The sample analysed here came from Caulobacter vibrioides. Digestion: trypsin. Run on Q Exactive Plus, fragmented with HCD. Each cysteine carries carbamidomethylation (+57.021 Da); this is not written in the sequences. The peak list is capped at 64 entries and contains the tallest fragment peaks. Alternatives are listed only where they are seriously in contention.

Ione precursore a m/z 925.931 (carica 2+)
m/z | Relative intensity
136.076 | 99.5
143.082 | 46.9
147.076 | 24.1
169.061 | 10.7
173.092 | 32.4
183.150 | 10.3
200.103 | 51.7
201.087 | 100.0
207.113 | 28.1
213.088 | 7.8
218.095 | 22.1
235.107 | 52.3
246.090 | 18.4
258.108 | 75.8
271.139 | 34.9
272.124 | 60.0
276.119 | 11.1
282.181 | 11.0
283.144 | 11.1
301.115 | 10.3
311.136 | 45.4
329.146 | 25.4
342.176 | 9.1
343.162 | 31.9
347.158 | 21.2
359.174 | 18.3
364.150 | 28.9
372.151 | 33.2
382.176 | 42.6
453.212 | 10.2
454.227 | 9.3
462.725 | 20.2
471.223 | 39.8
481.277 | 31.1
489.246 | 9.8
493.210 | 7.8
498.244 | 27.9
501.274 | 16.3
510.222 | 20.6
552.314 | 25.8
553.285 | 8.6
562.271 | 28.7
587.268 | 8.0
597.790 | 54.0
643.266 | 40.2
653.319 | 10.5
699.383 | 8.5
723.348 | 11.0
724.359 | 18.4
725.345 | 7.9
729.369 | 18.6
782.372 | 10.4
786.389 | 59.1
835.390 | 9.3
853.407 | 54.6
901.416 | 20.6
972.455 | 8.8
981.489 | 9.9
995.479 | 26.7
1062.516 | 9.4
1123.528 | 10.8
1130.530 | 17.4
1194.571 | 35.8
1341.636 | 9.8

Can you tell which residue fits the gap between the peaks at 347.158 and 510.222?
Measured gap 163.064 versus residue mass 163.063: a match to tyrosine (Y).

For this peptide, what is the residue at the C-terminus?
Alanine, A.

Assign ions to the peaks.
| m/z | ion |
|---|---|
| 147.076 | y2 +GA |
| 276.119 | y3 +E |
| 347.158 | y4 +A |
| 510.222 | y5 +Y |
| 143.082 | b2 +AA |
| 272.124 | b3 +E |
| 343.162 | b4 +A |
| 471.223 | b5 +Q |
| 643.266 | b7 +GD |
| 853.407 | b9 +PI |
| 995.479 | b11 +AA |
| 1123.528 | b12 +Q |
| 1194.571 | b13 +A |
| 1341.636 | b14 +F |
| 258.108 | y3-H2O |
| 329.146 | y4-H2O |
| 453.212 | b5-H2O |
| 835.390 | b9-H2O |
| 271.139 | internal AAQ |
| 282.181 | internal PIA |
| 301.115 | internal QGD |
| 342.176 | internal AAQA |
| 364.150 | internal YAE |
| 372.151 | internal AQGD |
| 382.176 | internal AFY |
| 481.277 | internal PIAAQ |
| 552.314 | internal PIAAQA |
| 136.076 | imm(Y) |

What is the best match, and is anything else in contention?
AAEAQGDPIAAQAFYAEGA (0.99)

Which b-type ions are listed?
b2, b3, b4, b5, b7, b9, b11, b12, b13 and b14.